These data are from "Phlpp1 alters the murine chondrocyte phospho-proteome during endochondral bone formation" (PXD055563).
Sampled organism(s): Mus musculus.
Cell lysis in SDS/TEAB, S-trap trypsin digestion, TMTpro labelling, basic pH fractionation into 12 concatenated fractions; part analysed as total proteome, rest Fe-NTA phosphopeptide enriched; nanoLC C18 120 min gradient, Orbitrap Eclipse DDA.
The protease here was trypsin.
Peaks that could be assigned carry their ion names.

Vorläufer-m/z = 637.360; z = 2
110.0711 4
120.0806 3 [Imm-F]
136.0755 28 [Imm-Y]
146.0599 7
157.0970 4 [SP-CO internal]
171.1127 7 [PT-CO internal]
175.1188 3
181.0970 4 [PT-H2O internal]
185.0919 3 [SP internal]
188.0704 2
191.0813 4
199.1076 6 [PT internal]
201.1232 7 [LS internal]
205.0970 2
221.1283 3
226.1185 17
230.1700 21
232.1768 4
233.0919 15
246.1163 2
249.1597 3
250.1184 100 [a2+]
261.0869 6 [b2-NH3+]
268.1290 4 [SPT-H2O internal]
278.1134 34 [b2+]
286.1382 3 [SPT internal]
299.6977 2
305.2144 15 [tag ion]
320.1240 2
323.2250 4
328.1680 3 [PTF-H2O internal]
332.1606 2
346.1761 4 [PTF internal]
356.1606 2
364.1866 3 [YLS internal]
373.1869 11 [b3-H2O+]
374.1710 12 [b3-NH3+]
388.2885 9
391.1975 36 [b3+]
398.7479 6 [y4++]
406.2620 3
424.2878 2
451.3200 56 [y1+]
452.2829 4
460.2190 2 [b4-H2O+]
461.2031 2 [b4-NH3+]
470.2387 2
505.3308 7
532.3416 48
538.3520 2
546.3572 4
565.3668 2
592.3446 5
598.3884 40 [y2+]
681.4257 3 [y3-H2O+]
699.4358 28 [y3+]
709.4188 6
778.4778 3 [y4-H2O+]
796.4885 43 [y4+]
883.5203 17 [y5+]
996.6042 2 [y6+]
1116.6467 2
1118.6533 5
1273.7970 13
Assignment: NYLSPTFK[+304.2071] [near certain]
Modified residues: a TMTpro tag on K8
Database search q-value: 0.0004
Measured neutral mass: 1272.705 Da